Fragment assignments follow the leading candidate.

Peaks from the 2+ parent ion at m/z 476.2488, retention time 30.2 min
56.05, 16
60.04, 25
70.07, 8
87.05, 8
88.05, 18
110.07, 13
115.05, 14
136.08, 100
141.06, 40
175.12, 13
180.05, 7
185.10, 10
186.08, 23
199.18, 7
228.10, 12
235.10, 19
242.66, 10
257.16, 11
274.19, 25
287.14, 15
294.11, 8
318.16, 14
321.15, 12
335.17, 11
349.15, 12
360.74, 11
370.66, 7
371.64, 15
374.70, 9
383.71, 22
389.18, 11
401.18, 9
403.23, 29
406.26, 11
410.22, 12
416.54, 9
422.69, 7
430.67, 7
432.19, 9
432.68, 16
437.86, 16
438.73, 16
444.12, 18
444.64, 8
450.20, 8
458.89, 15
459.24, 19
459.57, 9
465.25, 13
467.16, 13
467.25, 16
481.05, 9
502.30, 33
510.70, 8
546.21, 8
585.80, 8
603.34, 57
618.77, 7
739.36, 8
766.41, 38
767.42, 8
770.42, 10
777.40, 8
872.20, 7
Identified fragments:
274.19 y2 +VR
403.23 y3 +E
502.30 y4 +V
603.34 y5 +T
766.41 y6 +Y
383.71 y6^2
115.05 b2 +GG
186.08 b3 +A
349.15 b4 +Y
450.20 b5 +T
257.16 y2-NH3
374.70 y6-H2O^2
410.22 y7-H2O^2
438.73 y8-H2O^2
432.19 b5-H2O
87.05 a2
321.15 a4
467.25 p-H2O^2
136.08 Y immonium
Suggested sequence: GGAYTVEVR (confident)
Mods: none
Theoretical neutral mass: 950.4821 Da
Share of listed intensity explained: 45%
Backbone bonds with an ion: 6 of 8
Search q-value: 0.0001
Neutral mass: 950.483 Da

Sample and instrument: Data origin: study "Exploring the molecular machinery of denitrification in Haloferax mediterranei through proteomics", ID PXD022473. Species: Haloferax mediterranei ATCC 33500. The sample: strain: R-4 (ATCC 33500); material: membrane fraction (detergent micelles); genotype: wild type; treatment: anaerobic with 50 mM nitrate (denitrifying); time: 6 days anaerobic incubation; medium: 20% salt water with 0.5% yeast extract; extract: Triton X-100 solubilised membrane proteins; method: reversed-phase peptide LC, positive ESI QTOF, Auto MS/MS. The protease here was trypsin. The fragments were produced by CID.